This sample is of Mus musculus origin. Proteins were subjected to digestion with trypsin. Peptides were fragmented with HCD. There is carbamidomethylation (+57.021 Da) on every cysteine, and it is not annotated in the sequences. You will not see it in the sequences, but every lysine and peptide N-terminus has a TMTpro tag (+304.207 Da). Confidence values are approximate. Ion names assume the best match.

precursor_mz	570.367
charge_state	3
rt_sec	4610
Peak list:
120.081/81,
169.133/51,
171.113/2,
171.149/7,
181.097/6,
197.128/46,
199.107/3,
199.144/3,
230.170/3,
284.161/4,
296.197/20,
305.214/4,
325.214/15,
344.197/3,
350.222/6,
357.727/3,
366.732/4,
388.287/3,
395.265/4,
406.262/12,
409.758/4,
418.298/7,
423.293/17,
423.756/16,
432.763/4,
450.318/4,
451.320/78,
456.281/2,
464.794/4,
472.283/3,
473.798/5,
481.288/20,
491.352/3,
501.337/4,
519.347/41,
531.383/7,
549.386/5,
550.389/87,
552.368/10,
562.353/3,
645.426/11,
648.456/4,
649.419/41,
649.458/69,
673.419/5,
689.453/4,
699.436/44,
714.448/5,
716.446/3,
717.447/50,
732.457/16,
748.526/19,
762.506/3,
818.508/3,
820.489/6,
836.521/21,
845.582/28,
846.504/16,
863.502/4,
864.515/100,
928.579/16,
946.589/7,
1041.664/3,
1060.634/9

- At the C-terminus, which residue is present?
  Lysine, i.e. K.

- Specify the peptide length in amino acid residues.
  The peptide has 10 residues.

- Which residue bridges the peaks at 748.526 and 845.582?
  The observed gap, 97.056, agrees with the residue mass of proline (P), 97.053.

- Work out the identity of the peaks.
  - 864.515: b(5)
- 550.389: y(2)
- 120.081: imm F
- 451.320: y(1)
- 649.458: y(3)
- 169.133: int(PV-CO)
- 717.447: b(4)
- 197.128: int(PV)
- 699.436: b(4)-H2O
- 519.347: b(2)
- 845.582: y(5)
- 836.521: a(5)
- 296.197: int(PVV)
- 748.526: y(4)
- 423.293: y(5)++
- 846.504: b(5)-H2O
- 406.262: b(1)
- 1060.634: b(7)
- 171.149: int(VV-CO)
- 181.097: int(PT-H2O)
- 305.214: whole tag
- 501.337: b(2)-H2O
- 689.453: a(4)
- 395.265: int(PVVV)
- 199.144: int(VV)
- 491.352: a(2)
- 344.197: int(FPV)
- 199.107: int(PT)
- 171.113: int(PT-CO)

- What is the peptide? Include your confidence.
  TLPTFPVVVK
Confidence: 99%
Could also be: none found

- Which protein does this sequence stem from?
  Synapsin-2 (Syn2, Q64332), residues 261 to 270.

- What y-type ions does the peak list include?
  y1, y2, y3, y4 and y5.

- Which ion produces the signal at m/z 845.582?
  The identity of the m/z 845.582 peak is y(5): the last 5 residues (PVVVK), charge 1+.

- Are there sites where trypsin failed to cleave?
  Zero.